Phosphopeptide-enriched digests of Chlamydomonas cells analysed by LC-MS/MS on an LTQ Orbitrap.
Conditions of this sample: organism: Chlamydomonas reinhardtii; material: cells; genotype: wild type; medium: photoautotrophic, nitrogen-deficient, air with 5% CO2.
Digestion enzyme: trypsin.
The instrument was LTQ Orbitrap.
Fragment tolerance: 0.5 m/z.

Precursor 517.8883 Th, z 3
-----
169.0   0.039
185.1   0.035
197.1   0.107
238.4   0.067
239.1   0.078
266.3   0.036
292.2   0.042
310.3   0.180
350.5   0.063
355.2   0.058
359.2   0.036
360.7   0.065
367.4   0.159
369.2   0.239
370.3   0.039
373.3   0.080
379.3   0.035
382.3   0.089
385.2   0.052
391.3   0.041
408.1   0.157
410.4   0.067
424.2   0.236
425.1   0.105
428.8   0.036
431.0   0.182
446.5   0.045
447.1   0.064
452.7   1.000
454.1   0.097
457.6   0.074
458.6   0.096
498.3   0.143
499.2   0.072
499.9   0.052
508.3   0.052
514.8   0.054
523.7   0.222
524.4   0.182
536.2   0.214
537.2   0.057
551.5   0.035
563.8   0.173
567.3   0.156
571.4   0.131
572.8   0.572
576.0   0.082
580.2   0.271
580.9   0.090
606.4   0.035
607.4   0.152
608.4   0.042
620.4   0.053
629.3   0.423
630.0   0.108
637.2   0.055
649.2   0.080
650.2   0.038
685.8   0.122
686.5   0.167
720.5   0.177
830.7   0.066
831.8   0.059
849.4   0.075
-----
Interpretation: T(ph)LLS(ph)VDRSEM(ox)PK 75%; T(ph)LLSVDRS(ph)EM(ox)PK 20%
Annotation for the first candidate: 391.3 [y3] | 607.4 [y5] | 572.8 [y9++] | 629.3 [y10++] | 685.8 [y11++] | 408.1 [b3] | 563.8 [y9-H2O++] | 197.1 [b2-H3PO4] | 310.3 [b3-H3PO4] | 424.2 [b7-H3PO4++] | 382.3 [y6++ or y9+++] | 608.4 [y5 isotope]